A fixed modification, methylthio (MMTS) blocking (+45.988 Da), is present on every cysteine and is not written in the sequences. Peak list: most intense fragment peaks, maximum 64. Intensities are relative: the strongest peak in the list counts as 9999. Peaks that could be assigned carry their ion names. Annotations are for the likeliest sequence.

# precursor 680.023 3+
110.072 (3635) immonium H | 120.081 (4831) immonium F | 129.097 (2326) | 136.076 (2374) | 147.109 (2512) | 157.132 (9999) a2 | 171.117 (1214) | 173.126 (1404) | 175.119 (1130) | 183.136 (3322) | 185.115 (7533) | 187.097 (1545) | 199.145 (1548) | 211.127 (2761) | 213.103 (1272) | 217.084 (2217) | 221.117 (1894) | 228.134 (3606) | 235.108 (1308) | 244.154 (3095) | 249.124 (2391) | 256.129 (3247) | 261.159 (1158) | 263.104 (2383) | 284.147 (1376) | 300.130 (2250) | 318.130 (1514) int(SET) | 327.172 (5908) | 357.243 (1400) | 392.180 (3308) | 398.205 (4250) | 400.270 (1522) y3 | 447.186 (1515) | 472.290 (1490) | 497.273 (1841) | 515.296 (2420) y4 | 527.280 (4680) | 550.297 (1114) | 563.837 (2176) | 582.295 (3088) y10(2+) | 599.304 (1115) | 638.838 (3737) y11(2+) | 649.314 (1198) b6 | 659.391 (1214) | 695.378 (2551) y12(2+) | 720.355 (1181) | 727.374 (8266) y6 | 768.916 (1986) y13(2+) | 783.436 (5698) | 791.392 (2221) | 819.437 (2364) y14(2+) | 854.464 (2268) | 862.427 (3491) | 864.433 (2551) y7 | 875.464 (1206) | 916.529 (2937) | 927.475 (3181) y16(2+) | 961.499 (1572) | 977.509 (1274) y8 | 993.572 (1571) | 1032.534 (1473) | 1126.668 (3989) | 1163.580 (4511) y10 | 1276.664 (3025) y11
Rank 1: ALSETFIIGELHPDDRPK
Match probability: 0.99
Chemical formula: C91H144N24O29
Theoretical neutral mass: 2037.0531 Da
Taxon: Gallus gallus
Order not shown by the fragments: A1-L2, S3-E4, G9-E10, P13-D14, R16-K18

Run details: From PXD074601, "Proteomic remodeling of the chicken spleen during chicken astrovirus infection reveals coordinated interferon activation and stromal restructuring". This one is from Gallus gallus. Sample details: strain: specific-pathogen-free White Leghorn; material: spleen; time: 4 days post-infection. Digest: trypsin. Measured on Q Exactive.